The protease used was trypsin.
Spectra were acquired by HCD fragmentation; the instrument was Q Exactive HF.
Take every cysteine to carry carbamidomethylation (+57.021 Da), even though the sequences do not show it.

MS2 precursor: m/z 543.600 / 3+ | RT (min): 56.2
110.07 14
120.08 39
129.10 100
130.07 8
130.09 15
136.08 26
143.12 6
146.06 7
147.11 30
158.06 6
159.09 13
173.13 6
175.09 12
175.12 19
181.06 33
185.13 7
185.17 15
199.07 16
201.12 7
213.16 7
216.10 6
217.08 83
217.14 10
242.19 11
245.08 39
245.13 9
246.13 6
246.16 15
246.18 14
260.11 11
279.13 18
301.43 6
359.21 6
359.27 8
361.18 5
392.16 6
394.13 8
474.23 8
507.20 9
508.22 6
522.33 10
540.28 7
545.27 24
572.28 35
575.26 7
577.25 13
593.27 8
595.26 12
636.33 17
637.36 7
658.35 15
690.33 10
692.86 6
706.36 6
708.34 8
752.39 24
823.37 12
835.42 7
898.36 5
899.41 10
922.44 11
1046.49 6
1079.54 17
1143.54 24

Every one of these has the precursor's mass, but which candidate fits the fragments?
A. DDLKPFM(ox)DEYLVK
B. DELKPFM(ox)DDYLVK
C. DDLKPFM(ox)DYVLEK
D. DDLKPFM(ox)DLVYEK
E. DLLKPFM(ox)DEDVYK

B, which is DELKPFM(ox)DDYLVK.

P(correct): 99%
Marked peaks:
120.08 Imm-F
129.10 y1-H2O
130.09 y1-NH3
136.08 Imm-Y
147.11 y1
185.17 internal LV-CO
213.16 internal LV
217.08 a2
217.14 internal PF-CO
242.19 internal LK
245.08 b2
245.13 internal PF
246.18 y2
359.27 y3
392.16 internal PFM(ox)
394.13 internal DDY
522.33 y4
540.28 y9-CH4SO++
572.28 y9++
636.33 y10++
637.36 y5
692.86 y11++
752.39 y6
835.42 y7-CH4SO
899.41 y7
1046.49 y8
1079.54 y9-CH4SO
1143.54 y9